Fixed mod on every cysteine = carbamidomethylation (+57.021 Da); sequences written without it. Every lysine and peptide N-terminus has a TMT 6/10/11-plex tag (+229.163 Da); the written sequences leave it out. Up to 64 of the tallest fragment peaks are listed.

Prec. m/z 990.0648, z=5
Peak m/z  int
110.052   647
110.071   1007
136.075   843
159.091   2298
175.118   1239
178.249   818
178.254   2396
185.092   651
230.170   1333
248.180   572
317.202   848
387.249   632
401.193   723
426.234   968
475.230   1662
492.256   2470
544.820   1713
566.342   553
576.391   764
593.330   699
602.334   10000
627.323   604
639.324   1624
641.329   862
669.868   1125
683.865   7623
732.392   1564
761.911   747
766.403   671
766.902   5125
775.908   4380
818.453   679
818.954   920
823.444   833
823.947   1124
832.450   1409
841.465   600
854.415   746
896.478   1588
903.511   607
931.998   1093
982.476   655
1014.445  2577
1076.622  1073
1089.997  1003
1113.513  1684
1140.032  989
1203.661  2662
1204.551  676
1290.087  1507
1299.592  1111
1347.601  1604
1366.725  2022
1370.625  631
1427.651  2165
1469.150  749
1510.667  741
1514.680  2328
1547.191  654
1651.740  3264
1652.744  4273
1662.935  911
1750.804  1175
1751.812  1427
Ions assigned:
  175.118 y1
  492.256 y4
  639.324 y5
  854.415 y7
  1014.445 y8
  1113.513 y9
  1299.592 y10
  1370.625 y11
  1427.651 y12
  1514.680 y13
  1651.740 y14
  1750.804 y15
  1089.997 y19++
  1290.087 y23++
  1347.601 y24++
  1469.150 y26++
  387.249 b3++
  544.820 b6++
  1203.661 b7
  602.334 b7++
  1366.725 b8
  683.865 b8++
  732.392 b9++
  775.908 b10++
  832.450 b11++
  896.478 b12++
  931.998 b13++
  475.230 y4-NH3
  593.330 b7-H2O++
  766.902 b10-H2O++
  823.444 b11-H2O++
  1751.812 b28-NH3++
  185.092 int. PS
  426.234 int. PSLQ
  110.071 imm. H
  136.075 imm. Y
  159.091 imm. W
  230.170 cleaved tag
  823.947 b11-H2O++ 13C
  1652.744 y14 13C
Best match: KGELSDDYPSLQAM[+15.9949]GWDGN[+0.9840]EVGSFHVHSGAWVCSQFPGYR 65%

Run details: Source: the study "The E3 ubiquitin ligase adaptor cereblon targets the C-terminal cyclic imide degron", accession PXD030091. Organisms in this study: Homo sapiens and Bos taurus. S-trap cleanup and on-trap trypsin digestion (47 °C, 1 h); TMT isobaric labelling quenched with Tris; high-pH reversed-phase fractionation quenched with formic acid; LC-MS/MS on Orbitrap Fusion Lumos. Conditions of this sample: material: eye lens; extract: tryptic peptides, high-pH reversed-phase fraction; fraction: 4. Protease for the digest: trypsin. Fragmentation was carried out by HCD, with Orbitrap Fusion Lumos as the instrument.